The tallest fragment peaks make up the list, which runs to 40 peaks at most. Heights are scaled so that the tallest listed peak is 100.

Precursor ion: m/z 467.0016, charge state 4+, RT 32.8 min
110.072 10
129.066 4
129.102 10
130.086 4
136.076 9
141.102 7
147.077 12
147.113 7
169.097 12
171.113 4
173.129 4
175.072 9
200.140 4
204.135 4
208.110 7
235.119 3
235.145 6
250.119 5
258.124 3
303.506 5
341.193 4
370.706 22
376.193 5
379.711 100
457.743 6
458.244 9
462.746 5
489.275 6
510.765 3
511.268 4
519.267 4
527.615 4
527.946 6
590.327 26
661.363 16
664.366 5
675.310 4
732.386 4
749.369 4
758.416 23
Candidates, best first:
- (ac)-NKPHVNIGTIGHVDHGK | 0.65
- something unlisted | 0.35
Matched peaks:
H immonium	110.07
a1	129.07
y1-H2O	129.10
y1-NH3	130.09
y1	147.11
y2	204.14
y3	341.19
precursor-NH3++++	462.75
y10++	510.77
y10++ isotope	511.27
b4	519.27
y15+++	527.62
y15+++ isotope	527.95
b6	732.39
y7	749.37

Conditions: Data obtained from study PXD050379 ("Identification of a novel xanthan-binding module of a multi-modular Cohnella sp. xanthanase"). Organism of origin: Cohnella sp. Sample details: strain: 56 VKM B-36720; genome: JAZDQE000000000; material: culture supernatant (secretome); extract: in-gel tryptic digest. Digestion: trypsin. These are HCD spectra acquired on Q Exactive HF.